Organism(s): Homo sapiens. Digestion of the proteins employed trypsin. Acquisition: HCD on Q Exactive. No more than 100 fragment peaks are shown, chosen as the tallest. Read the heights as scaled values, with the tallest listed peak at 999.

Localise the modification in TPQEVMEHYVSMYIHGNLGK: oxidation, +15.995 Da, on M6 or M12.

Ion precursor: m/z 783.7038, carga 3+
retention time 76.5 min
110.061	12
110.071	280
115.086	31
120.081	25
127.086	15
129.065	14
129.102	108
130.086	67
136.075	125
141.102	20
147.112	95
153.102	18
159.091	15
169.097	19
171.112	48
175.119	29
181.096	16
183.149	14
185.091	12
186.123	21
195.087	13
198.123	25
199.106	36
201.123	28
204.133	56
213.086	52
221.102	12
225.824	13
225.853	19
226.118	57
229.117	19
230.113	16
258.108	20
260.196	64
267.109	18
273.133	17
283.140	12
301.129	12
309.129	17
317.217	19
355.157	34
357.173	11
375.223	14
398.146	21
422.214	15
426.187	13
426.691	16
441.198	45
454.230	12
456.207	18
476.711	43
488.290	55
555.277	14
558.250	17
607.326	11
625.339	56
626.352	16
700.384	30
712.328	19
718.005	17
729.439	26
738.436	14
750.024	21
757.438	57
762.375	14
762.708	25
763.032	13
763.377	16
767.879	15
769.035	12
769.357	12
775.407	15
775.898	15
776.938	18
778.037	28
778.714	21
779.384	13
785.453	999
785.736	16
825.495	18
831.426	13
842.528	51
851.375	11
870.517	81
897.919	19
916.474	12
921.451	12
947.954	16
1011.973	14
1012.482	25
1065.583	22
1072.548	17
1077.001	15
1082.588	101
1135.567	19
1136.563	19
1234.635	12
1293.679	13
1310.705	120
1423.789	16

The location is M12: TPQEVMEHYVSM[+15.9949]YIHGNLGK. The fragment evidence, b8 2+ at 476.711, b9 2+ at 558.250 and y10 at 1135.567, agrees with M12 but not with M6.

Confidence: 99%
Fragment ions: 110.071: H immonium, 129.102: y1-H2O, 130.086: y1-NH3, 136.075: Y immonium, 147.112: y1, 171.112: a2, 181.096: b2-H2O, 186.123: y2-H2O, 199.106: b2, 204.133: y2, 309.129: int. HGN, 317.217: y3, 398.146: int. MEH, 422.214: int. IHGN, 454.230: int. PQEV, 456.207: b4, 476.711: b8 2+, 488.290: y5, 555.277: b5, 558.250: b9 2+, 625.339: y6, 738.436: y7, 750.024: y19 3+, 762.375: precursor-CH4SO 3+, 762.708: precursor-CH4SO 3+ isotope, 767.879: y13 2+, 778.037: precursor-NH3 3+, 897.919: y15 2+, 1011.973: y17 2+, 1012.482: y17 2+ isotope, 1135.567: y10, 1136.563: y10 isotope, 1234.635: y11